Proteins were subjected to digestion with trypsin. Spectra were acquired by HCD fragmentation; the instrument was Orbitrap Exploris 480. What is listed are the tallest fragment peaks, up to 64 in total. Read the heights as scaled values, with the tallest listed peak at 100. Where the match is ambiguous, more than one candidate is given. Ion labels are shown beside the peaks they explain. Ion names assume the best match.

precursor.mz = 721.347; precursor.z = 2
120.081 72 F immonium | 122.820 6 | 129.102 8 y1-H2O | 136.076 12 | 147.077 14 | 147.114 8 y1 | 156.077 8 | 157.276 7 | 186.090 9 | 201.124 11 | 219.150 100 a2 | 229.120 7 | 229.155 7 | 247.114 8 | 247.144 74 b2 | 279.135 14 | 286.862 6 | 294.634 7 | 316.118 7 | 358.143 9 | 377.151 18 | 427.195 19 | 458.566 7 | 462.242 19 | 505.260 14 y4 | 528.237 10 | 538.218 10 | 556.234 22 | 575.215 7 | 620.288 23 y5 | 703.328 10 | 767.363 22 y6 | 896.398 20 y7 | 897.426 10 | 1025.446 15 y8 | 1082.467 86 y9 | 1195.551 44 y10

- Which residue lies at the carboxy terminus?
  K, lysine.

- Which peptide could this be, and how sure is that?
  FVIGEEFDEQTK (prob. 99%)

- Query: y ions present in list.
  y1, y4, y5, y6, y7, y8, y9 and y10.

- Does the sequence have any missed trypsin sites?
  The peptide contains none.

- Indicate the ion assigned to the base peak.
  At m/z 219.150 the ion is a2, which denotes the first 2 residues (FV), charge 1+, minus CO.

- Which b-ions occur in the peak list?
  b2.